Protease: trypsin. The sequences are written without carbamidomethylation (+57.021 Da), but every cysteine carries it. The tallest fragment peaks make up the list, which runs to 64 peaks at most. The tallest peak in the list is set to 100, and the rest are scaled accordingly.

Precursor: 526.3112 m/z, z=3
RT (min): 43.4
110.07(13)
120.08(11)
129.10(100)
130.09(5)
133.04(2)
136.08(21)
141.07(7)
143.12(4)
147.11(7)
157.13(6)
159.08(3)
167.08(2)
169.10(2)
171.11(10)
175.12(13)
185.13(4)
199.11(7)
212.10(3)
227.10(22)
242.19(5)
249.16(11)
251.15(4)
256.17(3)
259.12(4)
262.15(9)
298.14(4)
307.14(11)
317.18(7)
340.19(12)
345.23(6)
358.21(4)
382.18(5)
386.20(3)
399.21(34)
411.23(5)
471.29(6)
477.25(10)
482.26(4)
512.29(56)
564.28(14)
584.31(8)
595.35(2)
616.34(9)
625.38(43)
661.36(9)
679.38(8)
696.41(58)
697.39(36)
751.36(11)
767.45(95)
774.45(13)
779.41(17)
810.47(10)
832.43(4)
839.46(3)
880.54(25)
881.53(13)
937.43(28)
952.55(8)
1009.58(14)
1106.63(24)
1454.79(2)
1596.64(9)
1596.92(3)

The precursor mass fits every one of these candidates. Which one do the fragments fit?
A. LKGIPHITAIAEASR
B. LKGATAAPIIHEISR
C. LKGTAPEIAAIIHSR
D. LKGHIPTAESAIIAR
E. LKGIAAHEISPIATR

C (LKGTAPEIAAIIHSR). Matched ions (b and y): 3 for A, 5 for B, 15 for C, 2 for D and 2 for E.

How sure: 98%
Peaks accounted for: y(7) 767.45 | y(6) 696.41 | y(4) 512.29 | y(5) 625.38 | b(7) 697.39 | y(3) 399.21 | y(8) 880.54 | y(10) 1106.63 | internal PE 227.10 | y(9) 1009.58 | y(1) 175.12 | H immonium 110.07 | internal PEI 340.19 | b(8) 810.47 | y(2) 262.15 | b(7)-H2O 679.38 | b(10) 952.55 | internal GT-H2O 141.07 | internal PE-CO 199.11 | b(5) 471.29 | internal IA-CO 157.13 | y(3)-NH3 382.18 | b(2) 242.19 | internal APEI 411.23 | internal KGTA 358.21 | internal PEIAA 482.26 | internal IA 185.13 | internal APE 298.14 | internal IH 251.15 | internal IAA 256.17 | internal GT 159.08 | internal AP 169.10 | internal PEIAAI 595.35